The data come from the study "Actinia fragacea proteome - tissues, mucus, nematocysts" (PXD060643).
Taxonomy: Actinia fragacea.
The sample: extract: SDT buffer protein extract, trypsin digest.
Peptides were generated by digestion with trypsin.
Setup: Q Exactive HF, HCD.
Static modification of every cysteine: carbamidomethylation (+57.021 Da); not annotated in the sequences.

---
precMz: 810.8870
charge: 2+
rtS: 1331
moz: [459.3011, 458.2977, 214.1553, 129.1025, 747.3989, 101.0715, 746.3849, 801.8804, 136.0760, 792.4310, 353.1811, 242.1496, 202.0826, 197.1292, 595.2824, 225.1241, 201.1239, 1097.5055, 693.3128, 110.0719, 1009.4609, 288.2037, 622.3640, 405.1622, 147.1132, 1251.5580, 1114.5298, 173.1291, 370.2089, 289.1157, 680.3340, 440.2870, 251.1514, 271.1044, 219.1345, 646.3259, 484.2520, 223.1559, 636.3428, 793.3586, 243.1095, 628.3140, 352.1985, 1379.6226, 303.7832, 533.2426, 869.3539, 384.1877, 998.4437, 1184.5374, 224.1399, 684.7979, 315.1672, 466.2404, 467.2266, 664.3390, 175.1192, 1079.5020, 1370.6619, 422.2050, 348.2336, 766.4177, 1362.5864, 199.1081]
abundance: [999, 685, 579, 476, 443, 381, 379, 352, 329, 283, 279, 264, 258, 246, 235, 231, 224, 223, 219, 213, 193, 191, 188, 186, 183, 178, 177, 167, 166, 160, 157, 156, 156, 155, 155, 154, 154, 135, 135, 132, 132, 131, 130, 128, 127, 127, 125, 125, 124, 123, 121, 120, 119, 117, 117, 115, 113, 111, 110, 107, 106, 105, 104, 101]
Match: QLQNQCDKVSNSLS [90%]
Mods: only the fixed ones; Formula: C64H109N21O26S; Error: +1.3 ppm; Cleavages seen: 6 of 13; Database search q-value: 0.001; Protein: Tropomyosin-1-like (LOC116307355, A0A6P8J928); Location: 206-219; Peptide ends: one end was not made by the enzyme; Order not shown by the fragments: Q1-L2, C6-V9, S10-S12, L13-S14
Matched peaks: 219.1345 [y_2], 1009.4609 [y_9], 1251.5580 [y_11], 1379.6226 [y_12], 242.1496 [b_2], 370.2089 [b_3], 484.2520 [b_4], 1114.5298 [b_9], 201.1239 [y_2-H2O], 1362.5864 [y_12-NH3], 224.1399 [b_2-H2O], 225.1241 [b_2-NH3], 352.1985 [b_3-H2O], 353.1811 [b_3-NH3], 466.2404 [b_4-H2O], 467.2266 [b_4-NH3], 595.2824 [b_5-NH3], 869.3539 [b_7-H2O], 998.4437 [b_8-NH3], 1097.5055 [b_9-NH3], 1184.5374 [b_10-NH3], 693.3128 [b_12-NH3(2+)], 101.0715 [a_1], 214.1553 [a_2], 801.8804 [parent-H2O(2+)], 271.1044 [int. SNS-H2O], 289.1157 [int. SNS], 315.1672 [int. NSL]